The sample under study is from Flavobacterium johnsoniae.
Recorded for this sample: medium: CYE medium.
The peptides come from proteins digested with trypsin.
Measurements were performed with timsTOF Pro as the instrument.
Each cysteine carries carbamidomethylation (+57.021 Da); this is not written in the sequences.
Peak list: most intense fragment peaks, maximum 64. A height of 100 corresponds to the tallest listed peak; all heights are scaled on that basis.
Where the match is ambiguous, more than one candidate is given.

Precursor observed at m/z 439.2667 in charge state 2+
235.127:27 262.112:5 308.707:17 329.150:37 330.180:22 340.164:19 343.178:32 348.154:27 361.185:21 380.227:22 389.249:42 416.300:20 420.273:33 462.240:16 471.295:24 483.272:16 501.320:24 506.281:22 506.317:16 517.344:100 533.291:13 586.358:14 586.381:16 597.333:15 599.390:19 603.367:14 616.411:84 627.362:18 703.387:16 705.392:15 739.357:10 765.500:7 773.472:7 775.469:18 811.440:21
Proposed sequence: NFVTIRK (fair)
Annotated peaks: y5^2+ (308.707); b3-H2O (343.178); b3 (361.185); y3 (416.300); b4 (462.240); y4 (517.344); y5-NH3 (599.390); y5 (616.411)